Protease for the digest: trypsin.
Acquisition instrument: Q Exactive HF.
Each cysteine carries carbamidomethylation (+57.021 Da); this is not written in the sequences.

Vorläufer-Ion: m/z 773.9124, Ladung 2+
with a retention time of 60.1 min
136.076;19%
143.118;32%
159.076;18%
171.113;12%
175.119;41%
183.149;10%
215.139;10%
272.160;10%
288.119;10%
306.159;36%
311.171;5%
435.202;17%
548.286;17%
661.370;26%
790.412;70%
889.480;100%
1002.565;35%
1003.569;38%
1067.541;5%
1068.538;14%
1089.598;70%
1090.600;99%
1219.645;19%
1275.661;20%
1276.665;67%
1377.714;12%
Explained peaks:
m/z 175.12: y1
m/z 306.16: y2
m/z 435.20: y3
m/z 548.29: y4
m/z 661.37: y5
m/z 790.41: y6
m/z 889.48: y7
m/z 1002.57: y8
m/z 1089.60: y9
m/z 1275.66: y11
m/z 171.11: b2
m/z 272.16: b3
m/z 311.17: b4-H2O
m/z 143.12: a2
m/z 159.08: internal TG
m/z 215.14: internal LT
m/z 288.12: internal TGE
m/z 1003.57: y8 13C
Peptide: GLTGESLVELLEMR (confident, 99%)
Molecular formula: C66H115N17O23S
Calculated monoisotopic mass: 1545.8072 Da
Intensity explained: 70%
Backbone bonds with an ion: 11 of 13
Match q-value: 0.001
Residues whose order the peaks leave open: G1-L2, G4-E5